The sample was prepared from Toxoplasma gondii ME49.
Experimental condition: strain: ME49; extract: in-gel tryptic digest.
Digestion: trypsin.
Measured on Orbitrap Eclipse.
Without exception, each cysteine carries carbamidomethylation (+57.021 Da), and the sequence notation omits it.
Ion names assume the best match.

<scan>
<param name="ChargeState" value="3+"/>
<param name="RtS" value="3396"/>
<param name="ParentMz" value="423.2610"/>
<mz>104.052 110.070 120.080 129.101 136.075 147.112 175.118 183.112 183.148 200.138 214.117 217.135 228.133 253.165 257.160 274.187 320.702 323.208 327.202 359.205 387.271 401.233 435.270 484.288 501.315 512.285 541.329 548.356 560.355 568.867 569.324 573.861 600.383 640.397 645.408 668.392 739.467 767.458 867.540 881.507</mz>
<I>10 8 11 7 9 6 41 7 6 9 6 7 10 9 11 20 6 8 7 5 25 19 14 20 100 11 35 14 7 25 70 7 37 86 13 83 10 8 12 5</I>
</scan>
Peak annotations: 175.118 (y1); 274.187 (y2); 387.271 (y3); 501.315 (y4); 600.383 (y5); 867.540 (y8); 568.867 (y10++); 401.233 (b3); 569.324 (b5); 668.392 (b6); 767.458 (b7); 881.507 (b8); 257.160 (y2-NH3); 484.288 (y4-NH3); 560.355 (y10-NH3++); 217.135 (a2); 541.329 (a5); 640.397 (a6); 739.467 (a7); 200.138 (internal NL-CO); 214.117 (internal VN); 228.133 (internal NL); 327.202 (internal VNL); 104.052 (Imm-M)
Assignment: MLRPAVVNLVR (prob. 0.99)
PTMs: none
Error: +1.4 ppm
Intensity explained: 83%
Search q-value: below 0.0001
From protein: Uncharacterized protein (TGME49_266435, S8G7E2)
Protein positions: 963-973
Taxon: Toxoplasma gondii
Residues the ladder does not order: L2-R3, P4-A5